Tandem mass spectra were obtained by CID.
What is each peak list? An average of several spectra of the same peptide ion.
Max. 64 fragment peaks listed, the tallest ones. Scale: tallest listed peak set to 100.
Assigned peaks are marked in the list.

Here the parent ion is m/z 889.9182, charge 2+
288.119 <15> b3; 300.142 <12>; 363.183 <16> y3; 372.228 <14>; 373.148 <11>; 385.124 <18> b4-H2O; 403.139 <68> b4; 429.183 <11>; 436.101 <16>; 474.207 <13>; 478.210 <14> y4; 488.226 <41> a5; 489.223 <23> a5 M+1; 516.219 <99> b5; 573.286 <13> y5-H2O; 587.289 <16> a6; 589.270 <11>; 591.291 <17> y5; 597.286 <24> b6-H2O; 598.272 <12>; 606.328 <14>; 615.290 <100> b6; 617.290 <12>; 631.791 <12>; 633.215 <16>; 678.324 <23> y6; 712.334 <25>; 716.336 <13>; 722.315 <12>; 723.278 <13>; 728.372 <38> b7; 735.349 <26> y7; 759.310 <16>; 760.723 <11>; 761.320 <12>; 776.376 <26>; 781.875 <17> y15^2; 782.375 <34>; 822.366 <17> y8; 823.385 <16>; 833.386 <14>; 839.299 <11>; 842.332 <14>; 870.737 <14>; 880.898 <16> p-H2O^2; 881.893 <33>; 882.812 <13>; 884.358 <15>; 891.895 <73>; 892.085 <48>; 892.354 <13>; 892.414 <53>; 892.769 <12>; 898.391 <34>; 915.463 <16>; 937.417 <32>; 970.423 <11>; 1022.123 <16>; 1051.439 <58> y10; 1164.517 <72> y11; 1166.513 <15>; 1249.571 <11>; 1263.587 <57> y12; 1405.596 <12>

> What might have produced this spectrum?
* SEADIVIDNSGSLDDTK	0.99

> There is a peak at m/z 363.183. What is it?
The annotation at m/z 363.183 is y3, which stands for the last 3 residues (DTK), charge 1+.

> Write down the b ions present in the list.
b3, b4, b5, b6 and b7.